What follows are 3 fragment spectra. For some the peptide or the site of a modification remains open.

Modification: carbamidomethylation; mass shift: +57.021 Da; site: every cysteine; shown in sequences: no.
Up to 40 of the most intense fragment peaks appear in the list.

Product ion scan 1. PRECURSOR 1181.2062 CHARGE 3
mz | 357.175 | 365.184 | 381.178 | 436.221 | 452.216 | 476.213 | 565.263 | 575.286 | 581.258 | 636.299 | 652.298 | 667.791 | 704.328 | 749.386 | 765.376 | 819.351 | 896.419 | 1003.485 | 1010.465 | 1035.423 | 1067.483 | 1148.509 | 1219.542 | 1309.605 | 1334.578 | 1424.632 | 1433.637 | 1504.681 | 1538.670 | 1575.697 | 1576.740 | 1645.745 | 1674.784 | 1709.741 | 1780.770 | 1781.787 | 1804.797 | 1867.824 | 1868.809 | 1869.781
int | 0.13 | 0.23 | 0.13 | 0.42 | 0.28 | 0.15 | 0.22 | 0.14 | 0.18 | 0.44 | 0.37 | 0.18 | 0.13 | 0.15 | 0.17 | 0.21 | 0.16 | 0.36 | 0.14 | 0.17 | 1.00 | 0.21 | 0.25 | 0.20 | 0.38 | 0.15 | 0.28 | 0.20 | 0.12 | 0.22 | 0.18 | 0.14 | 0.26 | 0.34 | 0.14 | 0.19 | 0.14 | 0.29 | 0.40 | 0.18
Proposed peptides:
1. MSKEVEDSELADVAAVSAGNNDEIGNMIAEAM(ox)SK [0.75]
2. MSKEVEDSELADVAAVSAGNNDEIGNM(ox)IAEAMSK [0.25]
Positional isomers that this scan does not fully resolve.
Protein: Chaperonin 60 subunit beta 1, chloroplastic (CPN60B1, P21240); Measured neutral mass: 3540.597 Da
Peak identities under the best match: 1067.483 y10+, 1334.578 b12+, 652.298 y6+, 1003.485 y10-CH4SO+, 1709.741 y16+, 1867.824 y18+, 1433.637 b13+, 452.216 y4+, 1674.784 b16+, 1219.542 b11+, 1575.697 b15+, 819.351 b7+, 1148.509 b10+, 1309.605 y12+, 1504.681 b14+, 1781.787 y17+ iso1, 581.258 y5+, 667.791 b12++, 765.376 y7+, 1035.423 b9+, 896.419 y8+, 1424.632 y13+, 476.213 b4+, 1010.465 y9+, 575.286 b5+, 1645.745 b32-H2O++, 1780.770 y17+, 381.178 y3+, 357.175 internal-ADVA, 704.328 b6+, 1538.670 y14+

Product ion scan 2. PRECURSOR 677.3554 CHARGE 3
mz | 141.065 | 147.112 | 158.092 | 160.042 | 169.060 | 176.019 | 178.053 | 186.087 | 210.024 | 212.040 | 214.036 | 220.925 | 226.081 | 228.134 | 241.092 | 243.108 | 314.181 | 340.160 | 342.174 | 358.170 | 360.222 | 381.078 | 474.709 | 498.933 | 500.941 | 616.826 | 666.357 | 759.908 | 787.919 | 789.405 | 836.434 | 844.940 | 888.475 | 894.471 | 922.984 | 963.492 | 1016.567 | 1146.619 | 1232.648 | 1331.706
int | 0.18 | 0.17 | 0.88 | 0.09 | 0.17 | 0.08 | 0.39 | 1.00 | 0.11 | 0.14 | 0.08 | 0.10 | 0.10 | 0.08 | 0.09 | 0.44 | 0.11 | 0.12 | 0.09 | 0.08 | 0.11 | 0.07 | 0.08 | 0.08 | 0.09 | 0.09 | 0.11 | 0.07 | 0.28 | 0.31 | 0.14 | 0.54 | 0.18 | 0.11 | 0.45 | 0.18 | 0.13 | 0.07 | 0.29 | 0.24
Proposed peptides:
1. NAGVNGSVVSEKVLSNDNVK [0.99]
Calculated monoisotopic mass: 2029.0440 Da; Mass error: +0.2 ppm; Backbone bonds with an ion: 11 of 19; Protein: Chaperonin 60 subunit beta 1, chloroplastic (CPN60B1, P21240); Measured neutral mass: 2029.044 Da
Peak identities: 186.087 b2+, 158.092 a2+, 844.940 y16++, 922.984 y18++, 243.108 b3+, 789.405 y7+, 1232.648 y11+, 787.919 y15++, 1331.706 y12+, 888.475 y8+, 147.112 y1+, 169.060 b2-NH3+, 836.434 y16-NH3++, 1016.567 y9+, 666.357 y12++, 894.471 y17++, 360.222 y3+, 314.181 a4+, 226.081 b3-NH3+, 342.174 b4+, 616.826 y11++, 358.170 internal-VNGS, 228.134 internal-AGV

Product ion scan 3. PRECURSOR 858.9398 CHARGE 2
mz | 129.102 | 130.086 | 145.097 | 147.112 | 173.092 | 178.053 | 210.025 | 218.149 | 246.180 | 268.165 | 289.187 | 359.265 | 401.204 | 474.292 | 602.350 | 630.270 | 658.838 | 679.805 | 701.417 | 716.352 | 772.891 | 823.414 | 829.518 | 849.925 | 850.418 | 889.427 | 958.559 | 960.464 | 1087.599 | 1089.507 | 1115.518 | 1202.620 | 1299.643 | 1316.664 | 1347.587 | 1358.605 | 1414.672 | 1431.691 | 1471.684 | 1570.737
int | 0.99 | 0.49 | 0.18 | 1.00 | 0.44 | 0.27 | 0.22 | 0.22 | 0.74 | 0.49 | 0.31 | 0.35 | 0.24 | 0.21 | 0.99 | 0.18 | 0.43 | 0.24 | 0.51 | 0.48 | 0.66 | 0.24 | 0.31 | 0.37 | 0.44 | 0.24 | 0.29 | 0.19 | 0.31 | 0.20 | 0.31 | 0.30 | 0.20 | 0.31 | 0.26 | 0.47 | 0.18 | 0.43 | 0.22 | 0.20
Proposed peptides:
1. ATLDNDEEKVGADIVK [0.99]
Calculated monoisotopic mass: 1715.8578 Da; Mass error: +4.2 ppm; Backbone bonds with an ion: 14 of 15; Protein: Chaperonin 60 subunit beta 1, chloroplastic (CPN60B1, P21240); Measured neutral mass: 1715.865 Da
Peak identities: 147.112 y1+, 129.102 y1-H2O+, 602.350 y6+, 246.180 y2+, 772.891 y14++, 701.417 y7+, 130.086 y1-NH3+, 268.165 b3-H2O+, 716.352 y13++, 1358.605 b13+, 173.092 b2+, 850.418 p-NH3++, 1431.691 y13+, 658.838 y12++, 849.925 p-H2O++, 359.265 y3+, 1316.664 y12+, 1087.599 y10+, 829.518 y8+, 1115.518 b10+, 1202.620 y11+, 958.559 y9+, 679.805 b13++, 823.414 y15++, 401.204 b4+, 1471.684 b14+, 474.292 y4+, 1299.643 y12-NH3+, 1570.737 b15+, 1414.672 y13-NH3+, 630.270 b6+, 145.097 a2+

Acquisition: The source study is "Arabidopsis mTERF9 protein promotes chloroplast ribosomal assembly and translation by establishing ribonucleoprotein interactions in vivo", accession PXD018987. Species of origin: Arabidopsis thaliana. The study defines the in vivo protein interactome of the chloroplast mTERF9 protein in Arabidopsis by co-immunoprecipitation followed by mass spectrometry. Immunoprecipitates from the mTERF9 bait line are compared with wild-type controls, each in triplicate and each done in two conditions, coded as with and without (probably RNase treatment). Enzymatic digestion was performed using trypsin. The mass spectrometer was Q Exactive.